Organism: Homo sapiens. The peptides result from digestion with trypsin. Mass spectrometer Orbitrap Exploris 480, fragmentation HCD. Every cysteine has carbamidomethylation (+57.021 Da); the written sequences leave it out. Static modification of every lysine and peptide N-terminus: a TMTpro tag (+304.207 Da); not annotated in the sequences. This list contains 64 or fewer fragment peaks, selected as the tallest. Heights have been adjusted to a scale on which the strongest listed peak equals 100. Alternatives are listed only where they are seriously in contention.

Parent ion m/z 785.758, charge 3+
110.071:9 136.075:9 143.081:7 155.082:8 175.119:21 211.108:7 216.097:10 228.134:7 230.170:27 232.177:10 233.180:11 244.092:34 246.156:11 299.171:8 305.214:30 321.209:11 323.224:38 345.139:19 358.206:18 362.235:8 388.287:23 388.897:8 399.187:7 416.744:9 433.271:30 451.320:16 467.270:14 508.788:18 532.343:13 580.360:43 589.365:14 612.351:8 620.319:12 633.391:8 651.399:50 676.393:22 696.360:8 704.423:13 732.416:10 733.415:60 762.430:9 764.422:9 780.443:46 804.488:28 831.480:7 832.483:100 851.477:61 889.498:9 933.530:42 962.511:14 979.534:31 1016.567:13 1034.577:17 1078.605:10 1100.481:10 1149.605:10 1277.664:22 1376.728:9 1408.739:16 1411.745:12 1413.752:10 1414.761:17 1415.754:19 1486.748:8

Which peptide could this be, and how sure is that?
QVGSGVTTDQVQAEAKE
Match probability: 0.99

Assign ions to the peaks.
m/z 216.097: int. DQ-CO
m/z 228.134: int. QV
m/z 244.092: int. DQ
m/z 299.171: int. VQA
m/z 305.214: cleaved tag
m/z 345.139: int. TDQ
m/z 433.271: b1
m/z 532.343: b2
m/z 580.360: y2
m/z 589.365: b3
m/z 633.391: y3-H2O
m/z 651.399: y3
m/z 676.393: b4
m/z 704.423: int. AEAK
m/z 733.415: b5
m/z 762.430: y4-H2O
m/z 780.443: y4
m/z 804.488: a6
m/z 832.483: b6
m/z 851.477: y5
m/z 933.530: b7
m/z 962.511: y6-NH3
m/z 979.534: y6
m/z 1016.567: b8-H2O
m/z 1034.577: b8
m/z 1078.605: y7
m/z 1149.605: b9
m/z 1277.664: b10
m/z 1376.728: b11

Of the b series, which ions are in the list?
b1, b2, b3, b4, b5, b6, b7, b8, b9, b10 and b11.

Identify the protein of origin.
Immunoglobulin heavy constant mu (IGHM, P01871), residues 154 to 170 (shared; other genes: 1).